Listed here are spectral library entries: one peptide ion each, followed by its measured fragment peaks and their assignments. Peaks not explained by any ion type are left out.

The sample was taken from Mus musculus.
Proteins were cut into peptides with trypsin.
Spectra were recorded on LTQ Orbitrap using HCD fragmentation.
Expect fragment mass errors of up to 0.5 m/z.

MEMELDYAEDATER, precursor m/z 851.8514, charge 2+
- 136.10 (126) Y immonium,
- 157.05 (126) y1-18,
- 175.10 (264) y1,
- 233.16 (344) a2,
- 243.09 (152) b2-18,
- 261.15 (999) b2,
- 304.20 (66) y2,
- 374.10 (58) b3-18,
- 392.18 (245) b3,
- 405.12 (81) y3,
- 459.28 (58) y4-17,
- 476.31 (316) y4,
- 521.26 (78) b4,
- 591.30 (197) y5,
- 592.12 (62) y5 M+1,
- 702.43 (70) y6-18,
- 720.37 (248) y6,
- 721.23 (80) y6 M+1,
- 791.38 (322) y7,
- 954.43 (447) y8,
- 955.36 (196) y8 M+1,
- 1069.45 (622) y9,
- 1182.58 (329) y10,
- 1183.54 (218) y10 M+1,
- 1311.58 (195) y11,
- 1312.57 (174) y11 M+1,
- 1442.63 (217) y12,
- 1443.61 (166) y12 M+1
Estimated probability: 99%

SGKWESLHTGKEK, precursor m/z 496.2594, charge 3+
- 129.13 (999) y1-18,
- 147.07 (158) y1,
- 159.07 (117) W immonium,
- 273.20 (58) b3,
- 276.25 (66) y2,
- 341.24 (103) y6-18^2,
- 350.27 (112) y6^2,
- 459.18 (54) b4,
- 461.24 (89) y4,
- 562.34 (225) y5,
- 563.34 (86) y5 M+1,
- 588.27 (45) b5,
- 608.03 (165) y10^2,
- 675.36 (36) b6,
- 699.42 (80) y6,
- 788.44 (49) b7,
- 899.55 (66) y8,
- 900.49 (35) y8 M+1
Estimated probability: 98%